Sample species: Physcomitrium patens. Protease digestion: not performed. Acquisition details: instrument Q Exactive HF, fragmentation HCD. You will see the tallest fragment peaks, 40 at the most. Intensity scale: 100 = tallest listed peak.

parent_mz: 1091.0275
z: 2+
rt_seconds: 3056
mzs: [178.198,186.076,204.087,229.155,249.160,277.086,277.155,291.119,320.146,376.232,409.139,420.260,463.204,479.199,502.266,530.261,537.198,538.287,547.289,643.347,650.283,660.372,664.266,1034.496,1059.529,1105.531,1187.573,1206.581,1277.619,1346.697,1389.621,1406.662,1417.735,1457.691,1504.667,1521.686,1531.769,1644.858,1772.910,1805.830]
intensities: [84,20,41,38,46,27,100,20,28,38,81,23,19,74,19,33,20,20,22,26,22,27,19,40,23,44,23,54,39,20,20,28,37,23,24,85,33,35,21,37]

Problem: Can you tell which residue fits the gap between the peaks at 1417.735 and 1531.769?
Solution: The gap amounts to 114.034; the matching residue is asparagine (N) at residue mass 114.043.

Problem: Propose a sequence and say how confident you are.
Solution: YLVGNIDEATAKAANLQM[+15.9949]EN
Certainty: 99%

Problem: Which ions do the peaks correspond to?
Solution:
* 409.14 = y3
* 537.20 = y4
* 650.28 = y5
* 1034.50 = y9
* 1105.53 = y10
* 1206.58 = y11
* 1277.62 = y12
* 1406.66 = y13
* 1521.69 = y14
* 1805.83 = y17
* 277.16 = b2
* 547.29 = b5
* 660.37 = b6
* 1346.70 = b13
* 1417.74 = b14
* 1531.77 = b15
* 1644.86 = b16
* 1772.91 = b17
* 1389.62 = y13-NH3
* 1457.69 = y14-CH4SO
* 1504.67 = y14-NH3
* 530.26 = b5-NH3
* 643.35 = b6-NH3
* 249.16 = a2
* 277.09 = internal M[+15.9949]E

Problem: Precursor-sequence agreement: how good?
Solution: The computed m/z is 1091.0283; the error is therefore -0.7 ppm.

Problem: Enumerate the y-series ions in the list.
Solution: y3, y4, y5, y9, y10, y11, y12, y13, y14 and y17.